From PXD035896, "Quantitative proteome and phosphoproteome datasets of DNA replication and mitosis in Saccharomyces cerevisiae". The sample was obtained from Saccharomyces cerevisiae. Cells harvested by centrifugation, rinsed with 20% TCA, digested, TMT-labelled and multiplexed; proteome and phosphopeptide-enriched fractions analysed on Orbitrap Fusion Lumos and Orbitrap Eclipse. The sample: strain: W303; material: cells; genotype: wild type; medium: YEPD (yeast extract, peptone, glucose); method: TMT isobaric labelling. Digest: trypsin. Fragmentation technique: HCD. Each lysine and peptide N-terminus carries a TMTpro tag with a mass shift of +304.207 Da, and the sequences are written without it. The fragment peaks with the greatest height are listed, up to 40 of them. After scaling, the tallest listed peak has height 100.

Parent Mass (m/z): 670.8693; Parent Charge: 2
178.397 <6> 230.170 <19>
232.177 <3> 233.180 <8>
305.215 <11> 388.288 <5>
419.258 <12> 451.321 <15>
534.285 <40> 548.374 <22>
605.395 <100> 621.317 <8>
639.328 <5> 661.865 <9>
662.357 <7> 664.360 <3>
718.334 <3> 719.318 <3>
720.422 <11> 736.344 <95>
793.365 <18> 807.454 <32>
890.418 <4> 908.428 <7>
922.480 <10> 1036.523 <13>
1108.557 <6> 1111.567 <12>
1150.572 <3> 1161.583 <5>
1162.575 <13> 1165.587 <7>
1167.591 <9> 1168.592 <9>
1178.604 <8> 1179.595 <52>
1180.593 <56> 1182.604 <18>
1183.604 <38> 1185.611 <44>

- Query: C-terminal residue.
  Lysine, K.

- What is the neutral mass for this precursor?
  1339.724 Da, i.e. (m/z − 1.00728) × 2.

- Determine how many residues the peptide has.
  Length: 7 residues.

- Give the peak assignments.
  - 451.321: y1 +K
- 548.374: y2 +P
- 605.395: y3 +G
- 720.422: y4 +D
- 807.454: y5 +S
- 922.480: y6 +D
- 419.258: b1 +N
- 534.285: b2 +D
- 621.317: b3 +S
- 736.344: b4 +D
- 793.365: b5 +G
- 890.418: b6 +P
- 718.334: b4-H2O
- 719.318: b4-NH3
- 661.865: p-H2O^2+
- 662.357: p-NH3^2+
- 305.215: intact tag

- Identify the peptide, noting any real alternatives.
  NDSDGPK - 99%

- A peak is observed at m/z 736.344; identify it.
  m/z: 736.344 | Ion: b4 | Description: the first 4 residues (NDSD), charge 1+